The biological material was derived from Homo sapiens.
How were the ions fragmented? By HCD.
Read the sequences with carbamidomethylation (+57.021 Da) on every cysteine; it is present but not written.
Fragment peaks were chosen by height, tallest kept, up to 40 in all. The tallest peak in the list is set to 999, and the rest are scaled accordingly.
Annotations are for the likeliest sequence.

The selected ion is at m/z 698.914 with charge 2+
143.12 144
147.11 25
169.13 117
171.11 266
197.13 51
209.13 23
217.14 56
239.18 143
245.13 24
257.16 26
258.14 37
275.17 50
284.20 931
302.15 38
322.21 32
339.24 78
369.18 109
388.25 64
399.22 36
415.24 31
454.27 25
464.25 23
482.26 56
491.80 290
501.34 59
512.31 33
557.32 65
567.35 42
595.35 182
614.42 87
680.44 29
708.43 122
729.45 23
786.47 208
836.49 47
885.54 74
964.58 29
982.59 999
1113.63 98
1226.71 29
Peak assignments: 147.11 -> y(1); 275.17 -> y(2); 388.25 -> y(3); 501.34 -> y(4); 614.42 -> y(5); 729.45 -> y(6); 786.47 -> y(7); 885.54 -> y(8); 982.59 -> y(9); 491.80 -> y(9)++; 1113.63 -> y(10); 557.32 -> y(10)++; 1226.71 -> y(11); 171.11 -> b(2); 284.20 -> b(3); 415.24 -> b(4); 257.16 -> y(2)-H2O; 258.14 -> y(2)-NH3; 964.58 -> y(9)-H2O; 143.12 -> a(2); 169.13 -> int. PV-CO; 197.13 -> int. PV; 217.14 -> int. LM-CO; 245.13 -> int. LM; 369.18 -> int. PVGD; 399.22 -> int. GDLL; 482.26 -> int. PVGDL; 595.35 -> int. PVGDLL
Candidates, best first: {"GILMPVGDLLIQK": 0.99}
Chemical formula: C64H113N15O17S | Calculated mass: 1395.8160 Da | Matched intensity: 87% | Protein's organism: Homo sapiens